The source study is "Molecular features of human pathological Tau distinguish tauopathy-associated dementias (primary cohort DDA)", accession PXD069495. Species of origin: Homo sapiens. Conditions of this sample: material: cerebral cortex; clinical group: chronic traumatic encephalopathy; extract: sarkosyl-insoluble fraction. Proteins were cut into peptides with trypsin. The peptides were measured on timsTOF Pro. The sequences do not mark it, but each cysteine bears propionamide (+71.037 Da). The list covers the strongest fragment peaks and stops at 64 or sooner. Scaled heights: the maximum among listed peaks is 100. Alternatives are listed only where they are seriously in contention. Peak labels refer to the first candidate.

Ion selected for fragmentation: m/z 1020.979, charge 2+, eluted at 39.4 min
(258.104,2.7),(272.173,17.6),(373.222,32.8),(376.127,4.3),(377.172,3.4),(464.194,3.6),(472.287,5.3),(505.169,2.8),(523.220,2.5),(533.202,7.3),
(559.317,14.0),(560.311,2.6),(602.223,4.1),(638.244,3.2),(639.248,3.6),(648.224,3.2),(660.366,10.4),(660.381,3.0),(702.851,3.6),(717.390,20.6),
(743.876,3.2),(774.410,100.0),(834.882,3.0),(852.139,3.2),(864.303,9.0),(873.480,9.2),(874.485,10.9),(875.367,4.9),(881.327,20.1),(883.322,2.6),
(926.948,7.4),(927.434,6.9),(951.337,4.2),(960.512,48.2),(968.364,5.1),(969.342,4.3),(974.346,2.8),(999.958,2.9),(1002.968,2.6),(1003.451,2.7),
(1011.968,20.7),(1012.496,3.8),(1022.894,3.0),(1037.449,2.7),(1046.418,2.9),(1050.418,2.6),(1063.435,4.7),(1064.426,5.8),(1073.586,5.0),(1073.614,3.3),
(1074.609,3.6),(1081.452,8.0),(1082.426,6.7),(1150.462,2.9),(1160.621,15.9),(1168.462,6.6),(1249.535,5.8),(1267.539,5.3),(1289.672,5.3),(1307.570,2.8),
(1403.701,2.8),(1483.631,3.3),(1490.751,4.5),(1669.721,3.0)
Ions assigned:
  272.17 y2 +PR
  373.22 y3 +T
  472.29 y4 +V
  559.32 y5 +S
  660.37 y6 +T
  717.39 y7 +G
  774.41 y8 +G
  873.48 y9 +V
  960.51 y10 +S
  1073.59 y11 +L
  1160.62 y12 +S
  1289.67 y13 +E
  1403.70 y14 +N
  1490.75 y15 +S
  926.95 y18²⁺ +STC
  377.17 b4
  638.24 b6 +CS
  881.33 b8 +NE
  968.36 b9 +S
  1081.45 b10 +L
  1168.46 b11 +S
  1267.54 b12 +V
  258.10 b3-H2O
  533.20 b5-H2O
  864.30 b8-NH3
  951.34 b9-NH3
  1063.44 b10-H2O
  1064.43 b10-NH3
  1150.46 b11-H2O
  1249.54 b12-H2O
  1011.97 prec-H2O²⁺
  376.13 int. CSN
  505.17 int. CSNE
ID: TSSTCSNESLSVGGTSVTPR
Probability correct: 99%
Molecular formula: C80H137N25O35S; Theoretical neutral mass: 2039.9430 Da; Backbone bonds with an ion: 16 of 19; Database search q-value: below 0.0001; Taxon: Homo sapiens